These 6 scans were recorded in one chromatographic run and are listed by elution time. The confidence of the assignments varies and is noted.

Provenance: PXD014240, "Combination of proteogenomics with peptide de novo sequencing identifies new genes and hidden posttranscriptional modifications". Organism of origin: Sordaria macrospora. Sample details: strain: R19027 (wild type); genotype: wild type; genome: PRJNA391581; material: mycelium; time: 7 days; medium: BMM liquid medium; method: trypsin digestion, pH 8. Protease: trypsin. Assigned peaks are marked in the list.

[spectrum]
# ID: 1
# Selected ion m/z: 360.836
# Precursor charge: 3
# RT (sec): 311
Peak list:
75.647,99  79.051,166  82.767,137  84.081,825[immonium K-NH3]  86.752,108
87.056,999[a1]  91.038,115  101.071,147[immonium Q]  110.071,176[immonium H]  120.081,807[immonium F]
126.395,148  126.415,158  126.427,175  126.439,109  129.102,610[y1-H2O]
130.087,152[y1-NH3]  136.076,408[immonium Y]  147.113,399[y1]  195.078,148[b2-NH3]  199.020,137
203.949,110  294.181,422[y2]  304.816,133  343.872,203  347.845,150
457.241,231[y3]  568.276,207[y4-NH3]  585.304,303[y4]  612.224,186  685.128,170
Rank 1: NPM(+15.99)HQYFK
Probability: 0.90
Modified residues: oxidation on M3; From protein: AMP deaminase (SMACR_00470, A0A8S8ZX47); Taxon: Sordaria macrospora; Order not fixed by the main ion series: N1-H4

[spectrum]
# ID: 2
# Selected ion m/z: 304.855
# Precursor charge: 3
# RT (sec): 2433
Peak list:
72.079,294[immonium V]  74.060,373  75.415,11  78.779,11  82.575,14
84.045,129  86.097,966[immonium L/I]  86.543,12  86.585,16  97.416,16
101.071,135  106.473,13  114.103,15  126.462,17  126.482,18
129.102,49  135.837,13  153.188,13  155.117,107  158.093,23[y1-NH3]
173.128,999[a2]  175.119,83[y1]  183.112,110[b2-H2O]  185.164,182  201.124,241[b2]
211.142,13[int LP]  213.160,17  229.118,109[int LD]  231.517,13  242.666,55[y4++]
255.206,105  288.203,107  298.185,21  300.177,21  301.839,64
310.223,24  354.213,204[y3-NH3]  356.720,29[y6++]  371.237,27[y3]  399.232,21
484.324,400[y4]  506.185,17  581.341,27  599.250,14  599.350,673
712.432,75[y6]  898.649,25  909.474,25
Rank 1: SLDILPVR
Probability: 0.40
Could also be: SLIDLPVR (confidence 0.10); other (confidence 0.50)

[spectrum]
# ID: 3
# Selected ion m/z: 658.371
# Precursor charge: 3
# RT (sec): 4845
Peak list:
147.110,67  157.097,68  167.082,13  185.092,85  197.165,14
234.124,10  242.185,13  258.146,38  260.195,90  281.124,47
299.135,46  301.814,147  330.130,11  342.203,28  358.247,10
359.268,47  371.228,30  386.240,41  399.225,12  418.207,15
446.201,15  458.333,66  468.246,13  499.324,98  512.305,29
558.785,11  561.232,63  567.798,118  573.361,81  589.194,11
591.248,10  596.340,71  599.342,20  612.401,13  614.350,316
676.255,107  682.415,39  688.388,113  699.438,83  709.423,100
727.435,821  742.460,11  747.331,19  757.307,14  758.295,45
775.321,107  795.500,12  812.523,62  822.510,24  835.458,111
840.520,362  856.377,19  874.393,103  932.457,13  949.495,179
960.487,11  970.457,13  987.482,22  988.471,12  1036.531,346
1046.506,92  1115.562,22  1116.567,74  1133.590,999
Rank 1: unknown

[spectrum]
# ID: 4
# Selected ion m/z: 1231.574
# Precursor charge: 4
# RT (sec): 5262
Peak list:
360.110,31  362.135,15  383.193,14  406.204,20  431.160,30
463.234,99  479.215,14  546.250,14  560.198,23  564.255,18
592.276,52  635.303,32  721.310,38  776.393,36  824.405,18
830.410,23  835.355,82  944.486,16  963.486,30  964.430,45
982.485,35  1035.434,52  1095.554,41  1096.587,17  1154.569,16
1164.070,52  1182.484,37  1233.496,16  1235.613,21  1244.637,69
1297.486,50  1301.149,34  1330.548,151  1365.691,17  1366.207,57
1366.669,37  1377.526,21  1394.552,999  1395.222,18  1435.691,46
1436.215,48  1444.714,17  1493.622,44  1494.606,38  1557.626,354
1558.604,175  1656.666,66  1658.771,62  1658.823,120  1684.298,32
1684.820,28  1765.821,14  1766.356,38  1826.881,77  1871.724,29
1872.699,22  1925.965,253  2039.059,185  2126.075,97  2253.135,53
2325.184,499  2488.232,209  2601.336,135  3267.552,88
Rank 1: no peptide assigned

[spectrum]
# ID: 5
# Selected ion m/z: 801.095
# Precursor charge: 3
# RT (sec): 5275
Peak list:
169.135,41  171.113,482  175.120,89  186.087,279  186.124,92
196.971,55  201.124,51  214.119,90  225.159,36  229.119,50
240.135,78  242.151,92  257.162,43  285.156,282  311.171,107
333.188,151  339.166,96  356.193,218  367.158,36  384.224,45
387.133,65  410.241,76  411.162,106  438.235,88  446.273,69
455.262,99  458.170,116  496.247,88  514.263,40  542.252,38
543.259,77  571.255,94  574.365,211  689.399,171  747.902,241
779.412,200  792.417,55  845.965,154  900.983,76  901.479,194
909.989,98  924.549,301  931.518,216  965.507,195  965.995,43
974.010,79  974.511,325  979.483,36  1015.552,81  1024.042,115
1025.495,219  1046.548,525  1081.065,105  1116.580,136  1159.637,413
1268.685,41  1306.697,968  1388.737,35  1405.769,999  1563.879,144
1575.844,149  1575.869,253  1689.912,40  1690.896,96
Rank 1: no peptide assigned

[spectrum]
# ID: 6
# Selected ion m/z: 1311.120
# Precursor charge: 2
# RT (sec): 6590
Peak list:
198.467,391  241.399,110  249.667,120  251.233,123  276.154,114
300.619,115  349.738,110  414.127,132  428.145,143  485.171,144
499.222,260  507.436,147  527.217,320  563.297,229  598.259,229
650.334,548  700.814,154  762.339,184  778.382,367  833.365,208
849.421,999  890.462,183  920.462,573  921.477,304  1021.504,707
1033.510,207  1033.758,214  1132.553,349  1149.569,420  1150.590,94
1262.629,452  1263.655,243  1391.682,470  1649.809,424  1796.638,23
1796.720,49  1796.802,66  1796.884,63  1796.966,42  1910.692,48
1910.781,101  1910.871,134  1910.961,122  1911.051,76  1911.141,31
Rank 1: none found